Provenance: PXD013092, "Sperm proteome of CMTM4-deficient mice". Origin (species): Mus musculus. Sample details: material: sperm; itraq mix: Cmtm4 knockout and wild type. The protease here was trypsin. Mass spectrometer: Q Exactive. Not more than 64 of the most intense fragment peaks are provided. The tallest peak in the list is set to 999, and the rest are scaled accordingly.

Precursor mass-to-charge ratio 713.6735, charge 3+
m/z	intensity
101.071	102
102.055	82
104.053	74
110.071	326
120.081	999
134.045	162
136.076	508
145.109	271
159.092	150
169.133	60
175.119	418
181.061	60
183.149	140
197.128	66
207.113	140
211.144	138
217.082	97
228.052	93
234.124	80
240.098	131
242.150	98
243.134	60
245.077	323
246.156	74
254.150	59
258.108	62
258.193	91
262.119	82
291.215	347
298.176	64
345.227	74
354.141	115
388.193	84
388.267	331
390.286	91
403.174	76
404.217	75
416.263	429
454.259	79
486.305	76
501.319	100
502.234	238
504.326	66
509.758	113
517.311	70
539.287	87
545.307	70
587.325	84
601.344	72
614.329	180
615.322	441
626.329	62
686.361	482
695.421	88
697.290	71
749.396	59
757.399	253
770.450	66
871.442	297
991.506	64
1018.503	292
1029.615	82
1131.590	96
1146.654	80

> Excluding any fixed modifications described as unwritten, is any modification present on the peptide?
Yes: an iTRAQ 4-plex tag on the N-terminus.

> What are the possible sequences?
[iTRAQ4plex]-NENLAANFLLQQNFDED (99%)

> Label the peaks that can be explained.
101.071 is imm Q; 102.055 is imm E; 120.081 is imm F; 134.045 is y1; 145.109 is tag ion; 245.077 is y2-18; 388.193 is b2; 502.234 is b3; 587.325 is a4; 615.322 is b4; 686.361 is b5; 757.399 is b6; 871.442 is b7; 1018.503 is b8; 1131.590 is b9